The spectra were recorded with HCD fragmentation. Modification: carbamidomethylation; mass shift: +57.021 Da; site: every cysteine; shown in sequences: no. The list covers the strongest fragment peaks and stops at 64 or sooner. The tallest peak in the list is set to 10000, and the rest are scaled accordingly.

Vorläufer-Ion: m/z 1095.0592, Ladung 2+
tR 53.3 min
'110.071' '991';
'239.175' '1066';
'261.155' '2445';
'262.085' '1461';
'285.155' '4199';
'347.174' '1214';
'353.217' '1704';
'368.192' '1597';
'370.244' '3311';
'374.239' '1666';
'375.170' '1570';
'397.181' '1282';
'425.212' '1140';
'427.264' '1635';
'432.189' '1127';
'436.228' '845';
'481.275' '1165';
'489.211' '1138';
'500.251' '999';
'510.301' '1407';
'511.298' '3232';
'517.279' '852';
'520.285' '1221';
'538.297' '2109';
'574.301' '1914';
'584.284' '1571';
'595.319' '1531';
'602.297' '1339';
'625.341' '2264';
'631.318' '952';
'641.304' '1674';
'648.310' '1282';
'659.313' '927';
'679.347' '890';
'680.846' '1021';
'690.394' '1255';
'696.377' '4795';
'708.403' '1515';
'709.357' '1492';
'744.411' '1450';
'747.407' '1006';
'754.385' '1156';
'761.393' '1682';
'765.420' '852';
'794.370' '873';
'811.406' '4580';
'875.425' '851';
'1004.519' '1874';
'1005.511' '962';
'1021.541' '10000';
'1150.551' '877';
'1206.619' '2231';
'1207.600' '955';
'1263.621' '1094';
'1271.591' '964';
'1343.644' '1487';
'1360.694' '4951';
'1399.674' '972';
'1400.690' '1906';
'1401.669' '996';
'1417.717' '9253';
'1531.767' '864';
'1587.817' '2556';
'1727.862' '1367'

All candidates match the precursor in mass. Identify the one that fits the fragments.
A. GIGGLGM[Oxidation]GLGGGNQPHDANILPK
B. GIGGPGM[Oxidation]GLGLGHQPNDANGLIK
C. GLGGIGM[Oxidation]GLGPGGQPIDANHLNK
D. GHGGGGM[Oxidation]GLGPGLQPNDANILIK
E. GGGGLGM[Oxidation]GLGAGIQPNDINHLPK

GLGGIGM[Oxidation]GLGPGGQPIDANHLNK (C). Matched b and y ions: 8 for A, 3 for B, 16 for C, 0 for D and 0 for E.

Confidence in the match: almost certain, 99%
Annotation: {"y9": 1021.541, "y14": 1417.717, "y13": 1360.694, "y6": 696.377, "y7": 811.406, "b4": 285.155, "y4": 511.298, "y16": 1587.817, "y2": 261.155, "y5": 625.341, "y11": 1206.619, "b7-CH4SO": 538.297, "a7": 574.301, "y14-NH3": 1400.690, "y9-NH3": 1004.519, "b8-H2O": 641.304, "y3": 374.239, "b7-H2O": 584.284, "int GIGM[Oxidation]": 375.170, "b8-CH4SO": 595.319, "b9-CH4SO": 708.403, "y14^2+": 709.357, "int GM[Oxidation]G": 262.085, "b7": 602.297, "int PIDANH": 648.310, "b9-H2O": 754.385, "y13^2+": 680.846, "imm(H)": 110.071, "a8": 631.318, "b8": 659.313, "y6-NH3": 679.347, "b10-CH4SO": 765.420, "int ANHL": 436.228}